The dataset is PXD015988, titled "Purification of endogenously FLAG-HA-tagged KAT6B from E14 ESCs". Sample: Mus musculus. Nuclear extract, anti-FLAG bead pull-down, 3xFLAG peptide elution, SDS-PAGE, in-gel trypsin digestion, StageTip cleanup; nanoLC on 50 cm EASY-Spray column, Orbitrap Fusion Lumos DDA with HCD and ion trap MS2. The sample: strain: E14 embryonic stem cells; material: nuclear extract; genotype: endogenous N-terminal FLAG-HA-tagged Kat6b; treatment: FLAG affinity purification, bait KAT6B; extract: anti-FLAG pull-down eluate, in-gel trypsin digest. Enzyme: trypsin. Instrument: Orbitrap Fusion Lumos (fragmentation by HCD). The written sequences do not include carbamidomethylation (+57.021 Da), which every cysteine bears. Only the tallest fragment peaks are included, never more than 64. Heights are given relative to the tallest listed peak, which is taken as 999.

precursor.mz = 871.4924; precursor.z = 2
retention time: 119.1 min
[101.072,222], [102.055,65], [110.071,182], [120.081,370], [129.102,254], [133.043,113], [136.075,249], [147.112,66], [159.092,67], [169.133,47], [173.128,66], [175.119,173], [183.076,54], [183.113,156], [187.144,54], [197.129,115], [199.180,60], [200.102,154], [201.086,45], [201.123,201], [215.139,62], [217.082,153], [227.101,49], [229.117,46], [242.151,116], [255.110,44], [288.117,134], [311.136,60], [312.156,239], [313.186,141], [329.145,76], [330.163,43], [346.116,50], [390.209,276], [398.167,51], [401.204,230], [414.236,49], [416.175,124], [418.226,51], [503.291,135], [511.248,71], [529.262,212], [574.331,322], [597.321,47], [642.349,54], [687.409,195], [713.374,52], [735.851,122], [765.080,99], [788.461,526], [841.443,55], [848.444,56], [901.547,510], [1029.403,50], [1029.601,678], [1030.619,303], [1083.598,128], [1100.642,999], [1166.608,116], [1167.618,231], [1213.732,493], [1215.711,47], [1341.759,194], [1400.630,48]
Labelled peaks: y11 (1100.642), y10 (1029.601), y8 (788.461), y9 (901.547), y12 (1213.732), y6 (574.331), y4 (390.209), b3-H2O (312.156), b4 (401.204), imm Q (101.072), b5 (529.262), b2 (201.123), y7 (687.409), y1 (175.119), b2-H2O (183.113), int AQ (200.102), int SE (217.082), int AQL (313.186), y5 (503.291), int SEA (288.117), y11-NH3 (1083.598), int SEAQ (416.175), int QL (242.151), int LT-H2O (197.129), int EAQ (329.145), b5-H2O (511.248), a2 (173.128), imm E (102.055), int LT (215.139), int EAQ-H2O (311.136), b8 (841.443), int EA-H2O (183.076), int LT-CO (187.144), b6 (642.349), b7 (713.374), int AQLT (414.236), int EA (201.086), b3 (330.163)
Interpretation: LSEAQLAQLTLALGSAR (confidence 99%)
Modifications: none | Species: Mus musculus | Observed mass: 1740.970 Da